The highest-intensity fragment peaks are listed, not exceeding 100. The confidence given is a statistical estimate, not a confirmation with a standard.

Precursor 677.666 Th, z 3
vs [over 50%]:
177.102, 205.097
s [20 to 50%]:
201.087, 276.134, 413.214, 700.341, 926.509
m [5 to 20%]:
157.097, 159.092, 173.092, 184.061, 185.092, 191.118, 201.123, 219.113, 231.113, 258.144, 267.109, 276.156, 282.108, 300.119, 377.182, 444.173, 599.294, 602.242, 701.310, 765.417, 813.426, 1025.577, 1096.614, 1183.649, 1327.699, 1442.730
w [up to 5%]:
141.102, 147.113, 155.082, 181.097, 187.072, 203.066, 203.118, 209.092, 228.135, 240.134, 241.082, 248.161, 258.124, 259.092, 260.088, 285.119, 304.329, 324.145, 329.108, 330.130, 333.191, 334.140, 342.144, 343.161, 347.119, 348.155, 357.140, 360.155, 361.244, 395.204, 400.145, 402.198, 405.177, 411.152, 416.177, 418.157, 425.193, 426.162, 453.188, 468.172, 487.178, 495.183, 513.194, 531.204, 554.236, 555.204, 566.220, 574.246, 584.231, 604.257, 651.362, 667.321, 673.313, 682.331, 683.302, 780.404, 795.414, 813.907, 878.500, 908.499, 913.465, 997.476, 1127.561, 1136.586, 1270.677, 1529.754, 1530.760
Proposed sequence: GFAEPSDGSSAVLLTWHEK (0.99)
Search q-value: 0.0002
Residues the ladder does not order: G1-F2
Interpreted peaks: y1 = 147.113; y2 = 276.156; y3 = 413.214; y4 = 599.294; y5 = 700.341; y6 = 813.426; y7 = 926.509; y8 = 1025.577; y9 = 1096.614; y10 = 1183.649; y11 = 1270.677; y12 = 1327.699; y13 = 1442.730; y14 = 1529.754; y15 2+ = 813.907; b2 = 205.097; b3 = 276.134; b4 = 405.177; y2-H2O = 258.144; y3-H2O = 395.204; y5-H2O = 682.331; y6-H2O = 795.414; y7-H2O = 908.499; b3-H2O = 258.124; a2 = 177.102; a4 = 377.182; int. PS-CO = 157.097; int. AE-CO = 173.092; int. PS = 185.092; int. FA-CO = 191.118; int. AE = 201.087; int. SD = 203.066; int. FA = 219.113; int. SDG = 260.088; int. HE = 267.109; int. PSD-H2O = 282.108; int. PSD = 300.119; int. WH = 324.145; int. SDGS = 347.119; int. FAE = 348.155; int. PSDG = 357.140; int. TWH = 425.193; int. PSDGS = 444.173; int. WHE = 453.188; int. PSDGSS = 531.204; int. TWHE = 554.236; Imm-W = 159.092; y14 13C = 1530.760

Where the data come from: Proteolytic enzyme: trypsin. The data come from Q Exactive.